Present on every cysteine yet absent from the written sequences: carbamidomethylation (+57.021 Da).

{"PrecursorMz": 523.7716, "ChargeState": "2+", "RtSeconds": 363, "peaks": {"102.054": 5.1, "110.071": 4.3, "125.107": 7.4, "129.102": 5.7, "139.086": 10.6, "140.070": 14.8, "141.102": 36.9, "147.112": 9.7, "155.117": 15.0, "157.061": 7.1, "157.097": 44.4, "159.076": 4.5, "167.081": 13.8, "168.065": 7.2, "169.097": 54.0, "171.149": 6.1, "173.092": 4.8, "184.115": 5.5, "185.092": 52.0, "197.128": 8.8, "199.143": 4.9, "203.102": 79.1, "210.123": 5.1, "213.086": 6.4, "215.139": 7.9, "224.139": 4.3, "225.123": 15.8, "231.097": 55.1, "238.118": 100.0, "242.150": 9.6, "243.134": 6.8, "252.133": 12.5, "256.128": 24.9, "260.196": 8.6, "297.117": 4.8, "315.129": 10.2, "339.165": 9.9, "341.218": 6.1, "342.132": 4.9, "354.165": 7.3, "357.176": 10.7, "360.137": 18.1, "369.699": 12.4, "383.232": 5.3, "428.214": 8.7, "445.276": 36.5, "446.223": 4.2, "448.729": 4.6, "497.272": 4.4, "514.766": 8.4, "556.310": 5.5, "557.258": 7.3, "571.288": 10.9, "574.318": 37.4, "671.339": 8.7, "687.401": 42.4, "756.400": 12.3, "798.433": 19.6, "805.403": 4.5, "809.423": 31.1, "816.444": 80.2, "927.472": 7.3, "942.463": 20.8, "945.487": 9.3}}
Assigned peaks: 147.112: y1 +K | 260.196: y2 +I | 445.276: y4 +GQ | 574.318: y5 +E | 687.401: y6 +L | 816.444: y7 +E | 945.487: y8 +E | 231.097: b2 +TE | 360.137: b3 +E | 129.102: y1-H2O | 556.310: y5-H2O | 798.433: y7-H2O | 927.472: y8-H2O | 213.086: b2-H2O | 342.132: b3-H2O | 203.102: a2 | 514.766: parent-H2O^2+ | 297.117: EGQ-H2O internal | 315.129: EGQ internal | 428.214: LEGQ internal | 102.054: imm E
Candidate sequences: {"TEELEGQIK": "99%"}
PTMs: none
Elemental formula: C44H75N11O18
Mass error: -0.5 ppm
Intensity explained: 42%
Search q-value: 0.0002
Precursor neutral mass: 1045.529 Da

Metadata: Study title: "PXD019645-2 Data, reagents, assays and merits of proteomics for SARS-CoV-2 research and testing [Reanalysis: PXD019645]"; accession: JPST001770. Digest: trypsin. Mass spectrometer: Orbitrap Fusion Lumos.